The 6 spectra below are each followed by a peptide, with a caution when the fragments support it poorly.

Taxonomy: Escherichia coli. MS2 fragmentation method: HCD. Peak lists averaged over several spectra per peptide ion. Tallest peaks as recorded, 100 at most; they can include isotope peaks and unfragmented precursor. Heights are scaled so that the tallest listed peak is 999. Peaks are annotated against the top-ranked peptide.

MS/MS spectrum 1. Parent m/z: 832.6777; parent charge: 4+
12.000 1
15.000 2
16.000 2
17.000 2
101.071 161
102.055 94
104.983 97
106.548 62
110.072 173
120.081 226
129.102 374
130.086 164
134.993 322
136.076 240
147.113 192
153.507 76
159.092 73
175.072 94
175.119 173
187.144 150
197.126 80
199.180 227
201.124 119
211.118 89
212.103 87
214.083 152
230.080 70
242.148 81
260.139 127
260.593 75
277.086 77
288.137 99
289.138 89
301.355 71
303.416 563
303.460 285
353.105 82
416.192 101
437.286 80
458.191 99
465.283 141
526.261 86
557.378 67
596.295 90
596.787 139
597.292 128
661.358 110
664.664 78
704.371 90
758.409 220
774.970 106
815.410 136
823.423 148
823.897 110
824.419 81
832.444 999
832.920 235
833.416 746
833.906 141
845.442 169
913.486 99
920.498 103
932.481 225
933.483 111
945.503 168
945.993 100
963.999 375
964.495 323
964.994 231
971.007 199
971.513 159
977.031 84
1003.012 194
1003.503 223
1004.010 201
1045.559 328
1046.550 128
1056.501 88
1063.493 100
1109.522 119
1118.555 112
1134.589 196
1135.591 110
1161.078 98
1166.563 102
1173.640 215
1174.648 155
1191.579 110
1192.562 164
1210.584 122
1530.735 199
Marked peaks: y1 at 175.12, y6 at 661.36, y7 at 758.41, y8 at 845.44, y9 at 932.48, y10 at 1045.56, y11 at 1173.64, y17^2+ at 945.50, y18^2+ at 1003.01, b4 at 465.28, b7 at 823.42, b10 at 1109.52, b11 at 1210.58, b25^3+ at 913.49, y18-64^2+ at 971.01, b11-18 at 1192.56, b11-18^2+ at 596.79, a2 at 199.18, a4 at 437.29, immonium H at 110.07, immonium F at 120.08, b11-18^2+ iso1 at 597.29, b7 iso1 at 824.42, y9 iso1 at 933.48, y17^2+ iso1 at 945.99, y18-64^2+ iso1 at 971.51, y18^2+ iso1 at 1003.50, y18^2+ iso2 at 1004.01, y10 iso1 at 1046.55, y11 iso1 at 1174.65
Assignment: IITHPNFN(+0.98)GNTLDN(+0.98)DIM(+15.99)LIKLSSPATLNSR
Confidence in the match: fair
Other contenders: IITHPNFNGN(+0.98)TLDN(+0.98)DIM(+15.99)LIKLSSPATLNSR (speculative); IITHPN(+0.98)FNGNTLDN(+0.98)DIM(+15.99)LIKLSSPATLNSR (speculative)
The site of the modification is ambiguous.

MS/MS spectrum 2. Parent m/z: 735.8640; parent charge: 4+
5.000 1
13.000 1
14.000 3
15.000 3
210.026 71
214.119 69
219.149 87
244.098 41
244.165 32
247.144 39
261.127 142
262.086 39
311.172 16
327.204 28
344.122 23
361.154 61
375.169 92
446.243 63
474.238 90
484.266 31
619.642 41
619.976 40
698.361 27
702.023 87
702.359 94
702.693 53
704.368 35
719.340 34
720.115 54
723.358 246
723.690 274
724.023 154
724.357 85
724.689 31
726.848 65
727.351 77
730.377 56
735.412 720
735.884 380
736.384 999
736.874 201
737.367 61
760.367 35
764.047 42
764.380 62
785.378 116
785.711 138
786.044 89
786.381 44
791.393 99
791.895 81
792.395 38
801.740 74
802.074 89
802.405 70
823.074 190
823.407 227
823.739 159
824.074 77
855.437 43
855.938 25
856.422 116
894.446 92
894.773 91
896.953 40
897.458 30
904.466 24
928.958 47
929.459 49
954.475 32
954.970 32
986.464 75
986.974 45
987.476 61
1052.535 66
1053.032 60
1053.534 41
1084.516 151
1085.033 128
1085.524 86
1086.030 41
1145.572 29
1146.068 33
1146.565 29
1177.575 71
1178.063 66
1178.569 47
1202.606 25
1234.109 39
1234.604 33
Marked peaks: y7^2+ at 484.27, y11^2+ at 698.36, y13^2+ at 791.39, y14^2+ at 855.44, y15^2+ at 928.96, y15^3+ at 619.64, y16^2+ at 986.46, y18^3+ at 723.36, y20^2+ at 1177.58, y20^3+ at 785.38, y21^2+ at 1234.11, y21^3+ at 823.07, b2 at 261.13, b3 at 375.17, b4 at 474.24, y15-64^2+ at 896.95, y16-64^2+ at 954.48, y20-64^2+ at 1145.57, b3-64 at 311.17, a4 at 446.24, int NV at 214.12, int M(+15.99)N at 262.09, int NVL at 327.20, int M(+15.99)NV at 361.15, y15^3+ iso1 at 619.98, y18^3+ iso1 at 723.69, y18^3+ iso2 at 724.02, y18^3+ iso3 at 724.36, y20^3+ iso1 at 785.71, y20^3+ iso2 at 786.04, y20^3+ iso3 at 786.38, y13^2+ iso1 at 791.90, y13^2+ iso2 at 792.40, y21^3+ iso1 at 823.41, y21^3+ iso2 at 823.74, y21^3+ iso3 at 824.07, y14^2+ iso1 at 855.94, y15-64^2+ iso1 at 897.46, y15^2+ iso1 at 929.46, y16-64^2+ iso1 at 954.97, y16^2+ iso1 at 986.97, y16^2+ iso2 at 987.48, y20-64^2+ iso1 at 1146.07, y20-64^2+ iso2 at 1146.57, y20^2+ iso1 at 1178.06, y20^2+ iso2 at 1178.57, y21^2+ iso1 at 1234.60
Assignment: IM(+15.99)NVLGEPVDM(+15.99)KGEIGEEERWAIHR
Confidence in the match: good
Other contenders: none
Modifications: oxidation on M2 and oxidation on M11
Explained intensity: 44%

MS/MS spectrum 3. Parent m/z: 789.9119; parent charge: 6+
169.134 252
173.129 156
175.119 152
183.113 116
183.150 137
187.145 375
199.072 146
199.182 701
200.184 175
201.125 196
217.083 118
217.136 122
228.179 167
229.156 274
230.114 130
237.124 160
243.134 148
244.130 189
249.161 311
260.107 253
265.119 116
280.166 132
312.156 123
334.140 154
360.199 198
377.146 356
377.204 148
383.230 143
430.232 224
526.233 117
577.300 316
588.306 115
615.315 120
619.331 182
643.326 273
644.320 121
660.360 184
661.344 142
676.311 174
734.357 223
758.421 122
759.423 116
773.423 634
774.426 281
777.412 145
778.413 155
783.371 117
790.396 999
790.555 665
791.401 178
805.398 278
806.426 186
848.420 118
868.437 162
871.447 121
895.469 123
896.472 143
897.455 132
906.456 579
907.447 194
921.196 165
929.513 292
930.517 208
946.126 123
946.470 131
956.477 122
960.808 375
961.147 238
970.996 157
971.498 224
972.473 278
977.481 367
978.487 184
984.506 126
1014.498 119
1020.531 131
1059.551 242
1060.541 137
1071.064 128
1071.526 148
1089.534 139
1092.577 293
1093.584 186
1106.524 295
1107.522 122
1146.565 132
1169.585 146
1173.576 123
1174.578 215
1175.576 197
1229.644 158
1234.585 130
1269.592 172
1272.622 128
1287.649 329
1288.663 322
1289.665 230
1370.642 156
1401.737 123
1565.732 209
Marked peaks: y4 at 430.23, y5 at 577.30, y7 at 773.42, y9 at 929.51, y10 at 1092.58, y11 at 1229.64, y11^2+ at 615.32, y16^2+ at 871.45, y19^2+ at 971.00, y20^2+ at 1020.53, y22^2+ at 1146.57, y30^3+ at 1059.55, b9 at 972.47, b21^3+ at 777.41, b11-17 at 1169.59, y7 iso1 at 774.43, y9 iso1 at 930.52, y19^2+ iso1 at 971.50, y10 iso1 at 1093.58
Assignment: IKQEVDDSGLTLMQILLTHGHLDHVGAAAELAQHYGVPVFGPEK
Confidence in the match: good
Other contenders: none
Modifications: none
Explained intensity: 20%

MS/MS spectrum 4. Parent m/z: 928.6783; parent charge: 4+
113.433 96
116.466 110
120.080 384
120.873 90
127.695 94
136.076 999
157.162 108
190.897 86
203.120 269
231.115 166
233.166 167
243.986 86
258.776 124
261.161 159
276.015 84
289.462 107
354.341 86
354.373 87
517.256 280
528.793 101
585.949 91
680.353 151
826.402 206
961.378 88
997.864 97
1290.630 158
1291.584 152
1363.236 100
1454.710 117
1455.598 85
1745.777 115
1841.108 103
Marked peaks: y5 at 517.26, y8 at 826.40, b2 at 261.16, b6 at 680.35, b12 at 1290.63, b15 at 1745.78, a2 at 233.17, immonium F at 120.08, immonium Y at 136.08
Assignment: IFANPHLPGIDDYYEPFDFDYQN(+0.98)LHTAPEGSK
Confidence in the match: tentative
Other contenders: none

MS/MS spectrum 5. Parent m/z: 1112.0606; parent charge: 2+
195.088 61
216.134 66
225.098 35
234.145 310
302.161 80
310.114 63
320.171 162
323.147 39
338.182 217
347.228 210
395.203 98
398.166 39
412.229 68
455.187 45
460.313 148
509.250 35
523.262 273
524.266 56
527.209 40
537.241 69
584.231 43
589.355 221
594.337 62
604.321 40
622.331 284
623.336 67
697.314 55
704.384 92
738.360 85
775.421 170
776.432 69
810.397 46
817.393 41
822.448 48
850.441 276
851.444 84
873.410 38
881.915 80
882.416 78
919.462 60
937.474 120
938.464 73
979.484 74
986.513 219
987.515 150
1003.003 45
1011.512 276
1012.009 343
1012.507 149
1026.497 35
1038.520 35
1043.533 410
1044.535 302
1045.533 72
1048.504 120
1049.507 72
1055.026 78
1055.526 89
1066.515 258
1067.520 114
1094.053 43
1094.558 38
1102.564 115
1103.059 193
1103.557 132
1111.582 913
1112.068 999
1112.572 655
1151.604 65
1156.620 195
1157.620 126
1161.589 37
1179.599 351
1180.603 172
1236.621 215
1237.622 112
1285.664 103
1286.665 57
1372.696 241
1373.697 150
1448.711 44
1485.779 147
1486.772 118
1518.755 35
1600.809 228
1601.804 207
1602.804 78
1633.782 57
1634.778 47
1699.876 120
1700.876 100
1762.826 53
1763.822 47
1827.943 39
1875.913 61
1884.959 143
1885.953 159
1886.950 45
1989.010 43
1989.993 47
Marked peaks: y2 at 234.15, y3 at 347.23, y4 at 460.31, y5 at 589.36, y6 at 704.38, y7 at 775.42, b3 at 338.18, b4 at 395.20, b5 at 523.26, b6 at 622.33, b8 at 850.44, b9 at 937.47, b10 at 1066.52, b11 at 1179.60, b12 at 1236.62, b14 at 1448.71, y2-18 at 216.13, y19-18^2+ at 1003.00, b3-18 at 320.17, b6-18 at 604.32, b9-18 at 919.46, b10-18 at 1048.50, b11-18 at 1161.59, a6 at 594.34, a8 at 822.45, a10 at 1038.52, a11 at 1151.60, prec-18^2+ at 1103.06, prec^2+ at 1112.07, int HG at 195.09, int SH at 225.10, int HGQ at 323.15, b5 iso1 at 524.27, b6 iso1 at 623.34, y7 iso1 at 776.43, b8 iso1 at 851.44, b9 iso1 at 938.46, b10-18 iso1 at 1049.51, b10 iso1 at 1067.52, prec-18^2+ iso1 at 1103.56, prec^2+ iso1 at 1112.57, b11 iso1 at 1180.60, b12 iso1 at 1237.62
Assignment: ISHGQVDLSELGPN(+0.98)ADELLSK
Confidence in the match: firm
Other contenders: none
Modifications: deamidation on N14
Explained intensity: 50%

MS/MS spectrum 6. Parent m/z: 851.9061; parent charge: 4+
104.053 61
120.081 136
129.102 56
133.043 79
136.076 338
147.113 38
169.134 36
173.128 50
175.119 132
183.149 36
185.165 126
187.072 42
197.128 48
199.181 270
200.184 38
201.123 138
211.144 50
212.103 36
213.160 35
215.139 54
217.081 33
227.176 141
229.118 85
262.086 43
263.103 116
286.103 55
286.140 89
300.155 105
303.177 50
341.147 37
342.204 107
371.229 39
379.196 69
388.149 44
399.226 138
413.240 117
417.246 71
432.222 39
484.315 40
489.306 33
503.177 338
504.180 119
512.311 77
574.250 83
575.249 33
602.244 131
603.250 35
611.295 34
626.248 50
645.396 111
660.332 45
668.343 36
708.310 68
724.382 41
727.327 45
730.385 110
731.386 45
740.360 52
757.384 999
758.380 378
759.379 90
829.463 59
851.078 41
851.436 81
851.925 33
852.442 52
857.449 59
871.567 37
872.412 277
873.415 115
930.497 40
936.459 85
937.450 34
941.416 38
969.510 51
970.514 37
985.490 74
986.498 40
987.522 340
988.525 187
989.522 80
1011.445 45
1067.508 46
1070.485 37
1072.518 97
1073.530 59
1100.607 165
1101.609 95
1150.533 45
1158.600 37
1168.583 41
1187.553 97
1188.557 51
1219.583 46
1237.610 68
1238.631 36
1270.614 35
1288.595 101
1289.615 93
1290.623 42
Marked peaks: y1 at 175.12, y3 at 417.25, b2 at 227.18, b3 at 342.20, b4 at 413.24, b5 at 512.31, b12 at 1237.61, b14^2+ at 724.38, y6-18 at 740.36, a2 at 199.18, a5 at 484.32, int DAV at 286.14, int LDA at 300.16, int LDAV at 399.23, immonium M at 104.05, immonium F at 120.08, immonium C(cam) at 133.04, immonium Y at 136.08, a2 iso1 at 200.18, b12 iso1 at 1238.63
Assignment: ILDAVPAGHDFTPLMTC(+57.02)YLTDSLDPN(+0.98)ELER
Confidence in the match: good
Other contenders: none
Modifications: carbamidomethylation on C17 and deamidation on N26
Explained intensity: 23%